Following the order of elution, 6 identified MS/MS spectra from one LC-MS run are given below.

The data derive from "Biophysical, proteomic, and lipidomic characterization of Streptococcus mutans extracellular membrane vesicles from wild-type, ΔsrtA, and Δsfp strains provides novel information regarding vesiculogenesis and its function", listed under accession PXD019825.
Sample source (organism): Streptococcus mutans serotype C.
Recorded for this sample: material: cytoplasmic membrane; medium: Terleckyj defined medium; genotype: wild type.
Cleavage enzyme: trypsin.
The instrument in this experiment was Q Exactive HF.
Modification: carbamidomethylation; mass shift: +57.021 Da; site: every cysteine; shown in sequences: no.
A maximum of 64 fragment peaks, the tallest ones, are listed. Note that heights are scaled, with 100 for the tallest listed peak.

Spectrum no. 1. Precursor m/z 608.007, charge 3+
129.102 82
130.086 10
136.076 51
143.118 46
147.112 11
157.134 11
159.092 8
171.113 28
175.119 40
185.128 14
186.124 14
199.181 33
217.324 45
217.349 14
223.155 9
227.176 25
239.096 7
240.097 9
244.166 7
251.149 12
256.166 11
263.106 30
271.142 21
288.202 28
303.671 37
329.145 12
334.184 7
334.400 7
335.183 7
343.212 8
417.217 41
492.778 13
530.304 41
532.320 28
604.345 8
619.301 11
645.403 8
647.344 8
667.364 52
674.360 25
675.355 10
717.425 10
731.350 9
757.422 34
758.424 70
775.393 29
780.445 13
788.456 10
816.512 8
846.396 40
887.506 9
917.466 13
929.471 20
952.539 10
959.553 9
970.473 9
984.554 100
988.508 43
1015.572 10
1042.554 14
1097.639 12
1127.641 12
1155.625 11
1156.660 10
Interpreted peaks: y1 at 175.119, y4 at 417.217, y5 at 530.304, y6 at 667.364, y6++ at 334.184, y7 at 780.445, b6 at 674.360, b9 at 929.471, b10 at 1042.554, immonium Y at 136.076
Leading candidate: VRYAPSPTGLLHIGNAR
Reliability: strong, 90%
Molecular formula: C81H132N26O22
Bonds covered: 7 of 16
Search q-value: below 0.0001

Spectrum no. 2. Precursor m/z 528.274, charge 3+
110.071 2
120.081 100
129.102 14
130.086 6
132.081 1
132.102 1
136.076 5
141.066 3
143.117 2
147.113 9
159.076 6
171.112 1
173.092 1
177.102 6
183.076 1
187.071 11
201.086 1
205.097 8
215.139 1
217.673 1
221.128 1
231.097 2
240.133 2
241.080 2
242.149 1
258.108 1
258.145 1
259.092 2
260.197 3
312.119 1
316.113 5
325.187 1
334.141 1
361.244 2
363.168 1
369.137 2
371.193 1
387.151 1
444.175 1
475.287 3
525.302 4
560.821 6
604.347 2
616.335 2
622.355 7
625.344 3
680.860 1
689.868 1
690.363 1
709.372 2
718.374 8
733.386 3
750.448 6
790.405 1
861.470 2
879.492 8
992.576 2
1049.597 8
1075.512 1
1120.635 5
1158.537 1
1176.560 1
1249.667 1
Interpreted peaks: y1 at 147.113, y2 at 260.197, y3 at 361.244, y4 at 475.287, y5 at 622.355, y6 at 750.448, y7 at 879.492, y8 at 992.576, y9 at 1049.597, y9++ at 525.302, y10 at 1120.635, y10++ at 560.821, y11 at 1249.667, y11++ at 625.344, y12++ at 689.868, y13++ at 718.374, b2 at 205.097, b3 at 334.141, y1-H2O at 129.102, y1-NH3 at 130.086, y5-H2O at 604.347, y11-H2O++ at 616.335, y12-H2O++ at 680.860, y13-H2O++ at 709.372, a2 at 177.102, internal GL-CO at 143.117, internal GE-CO at 159.076, internal GL at 171.112, internal EA-CO at 173.092, internal EA-H2O at 183.076, internal GE at 187.071, internal EA at 201.086, internal TI at 215.139, internal EE-CO at 231.097, internal EK-H2O at 240.133, internal EE-H2O at 241.080, internal AGL at 242.149, internal EAG at 258.108, internal EK at 258.145, internal EE at 259.092, internal GEE at 316.113, internal FNT at 363.168, internal EAGL at 371.193, internal GEEA at 387.151, immonium F at 120.081, y12++ iso1 at 690.363
Leading candidate: FGEEAGLEKFNTIK
Reliability: very strong, 99%
Molecular formula: C72H111N17O23
Bonds covered: 13 of 13
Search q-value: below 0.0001

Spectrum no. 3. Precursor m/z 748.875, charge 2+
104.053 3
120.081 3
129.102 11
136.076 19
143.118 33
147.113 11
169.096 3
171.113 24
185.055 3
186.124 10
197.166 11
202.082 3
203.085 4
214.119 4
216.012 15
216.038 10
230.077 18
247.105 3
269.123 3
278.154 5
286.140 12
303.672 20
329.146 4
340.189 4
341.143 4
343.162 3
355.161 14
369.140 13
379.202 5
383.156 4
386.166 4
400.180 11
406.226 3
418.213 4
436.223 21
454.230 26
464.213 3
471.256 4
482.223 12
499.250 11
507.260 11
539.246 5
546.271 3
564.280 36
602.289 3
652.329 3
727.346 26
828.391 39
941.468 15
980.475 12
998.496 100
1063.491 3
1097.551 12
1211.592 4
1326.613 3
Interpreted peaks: y1 at 147.113, y2 at 278.154, y3 at 379.202, y4 at 436.223, y5 at 507.260, y6 at 564.280, y7 at 727.346, y8 at 828.391, y9 at 941.468, y10 at 998.496, y11 at 1097.551, y12 at 1211.592, y13 at 1326.613, b2 at 171.113, b3 at 286.140, b4 at 400.180, b5 at 499.250, y1-H2O at 129.102, y4-H2O at 418.213, y6-H2O at 546.271, y10-H2O at 980.475, b4-NH3 at 383.156, b5-NH3 at 482.223, b6-NH3 at 539.246, b7-NH3 at 652.329, a2 at 143.118, a5 at 471.256, internal NV-CO at 186.124, internal DN-CO at 202.082, internal NV at 214.119, internal DN at 230.077, internal DNV at 329.146, internal LDN at 343.162, internal DNVG at 386.166, immonium M at 104.053, immonium Y at 136.076
Leading candidate: GLDNVGLTYGAGTMK
Reliability: very strong, 99%
Molecular formula: C64H105N17O22S
Bonds covered: 13 of 14
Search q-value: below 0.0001

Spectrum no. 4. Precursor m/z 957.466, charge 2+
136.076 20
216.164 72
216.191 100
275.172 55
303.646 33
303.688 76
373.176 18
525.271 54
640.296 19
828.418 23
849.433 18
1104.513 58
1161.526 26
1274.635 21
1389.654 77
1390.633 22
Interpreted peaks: y3 at 275.172, y5 at 525.271, y6 at 640.296, y15++ at 849.433, b3 at 373.176, b7 at 828.418, b9 at 1104.513, b11 at 1274.635, b12 at 1389.654, immonium Y at 136.076
Leading candidate: TDRVVEQFEGLDSYGAK
Reliability: strong, 90%
Molecular formula: C83H128N22O30
Bonds covered: 7 of 16
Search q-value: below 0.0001

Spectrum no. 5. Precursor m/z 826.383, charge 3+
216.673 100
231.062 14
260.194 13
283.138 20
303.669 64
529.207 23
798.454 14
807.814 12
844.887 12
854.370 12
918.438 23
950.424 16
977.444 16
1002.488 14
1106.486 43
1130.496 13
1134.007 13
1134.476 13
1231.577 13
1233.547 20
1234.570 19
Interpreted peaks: y8 at 977.444, y9 at 1106.486, y10 at 1234.570, y15++ at 918.438, y19++ at 1134.007, b8 at 854.370, b10 at 1130.496, internal PGQ at 283.138, internal PGQMD at 529.207
Leading candidate: IPGQMDPDEFIKENSEEELEK
Reliability: strong, 90%
Molecular formula: C106H165N25O41S
Bonds covered: 7 of 20
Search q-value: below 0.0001

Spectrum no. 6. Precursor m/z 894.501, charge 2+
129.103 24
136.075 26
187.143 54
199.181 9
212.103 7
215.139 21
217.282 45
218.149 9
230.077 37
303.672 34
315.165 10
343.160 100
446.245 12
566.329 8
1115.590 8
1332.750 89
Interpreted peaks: y2 at 218.149, y5 at 566.329, y12 at 1332.750, b2 at 230.077, b3 at 343.160, y1-H2O at 129.103, a3 at 315.165, internal PN at 212.103, immonium Y at 136.075
Leading candidate: NDLIPNLLETVKGYAK
Reliability: strong, 90%
Molecular formula: C81H134N20O25
Bonds covered: 5 of 15
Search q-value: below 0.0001